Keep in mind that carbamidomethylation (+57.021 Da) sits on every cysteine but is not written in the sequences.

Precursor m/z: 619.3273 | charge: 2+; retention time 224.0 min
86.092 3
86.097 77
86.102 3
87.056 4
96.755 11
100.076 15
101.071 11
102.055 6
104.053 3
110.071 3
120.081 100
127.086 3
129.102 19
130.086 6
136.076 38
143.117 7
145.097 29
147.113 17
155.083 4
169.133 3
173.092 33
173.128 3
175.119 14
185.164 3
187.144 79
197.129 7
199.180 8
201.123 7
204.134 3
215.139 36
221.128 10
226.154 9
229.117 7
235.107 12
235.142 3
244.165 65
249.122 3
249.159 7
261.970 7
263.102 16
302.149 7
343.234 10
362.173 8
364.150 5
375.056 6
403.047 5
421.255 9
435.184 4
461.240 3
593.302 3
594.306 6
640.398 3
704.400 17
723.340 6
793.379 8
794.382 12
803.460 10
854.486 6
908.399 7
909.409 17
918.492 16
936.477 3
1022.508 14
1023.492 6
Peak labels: 147.113 y1 +K, 244.165 y2 +P, 343.234 y3 +V, 704.400 y6 +TM[+15.9949]I, 803.460 y7 +V, 918.492 y8 +D, 173.092 b2 +AT, 435.184 b4 +FD, 129.102 y1-H2O, 130.086 y1-NH3, 226.154 y2-H2O, 640.398 y6-CH4SO, 155.083 b2-H2O, 302.149 b3-H2O, 145.097 a2, 169.133 int VP-CO, 173.128 int VT-CO, 197.129 int VP, 201.123 int VT, 221.128 int TF-CO, 235.107 int FD-CO, 249.122 int TF, 263.102 int FD, 362.173 int FDV, 364.150 int TFD, 461.240 int VTM[+15.9949]I, 86.097 immonium L/I, 104.053 immonium M, 120.081 immonium F
Match: ATFDVTM[+15.9949]IVPK (99%)
Modifications: oxidation on M7; Explained intensity: 57%; Bond coverage: 7 of 10; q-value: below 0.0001; Source protein: Aminopeptidase (TRIADDRAFT_22803, B3RRX5); Protein positions: 158-168; Stretches of unproven order: A1-T2, T6-I8

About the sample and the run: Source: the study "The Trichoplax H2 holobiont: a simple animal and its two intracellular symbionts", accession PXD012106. Sample origin: Trichoplax sp. H2. Experimental condition: material: whole animals. Enzymatic digestion was performed using trypsin. Data were collected with HCD fragmentation on Q Exactive.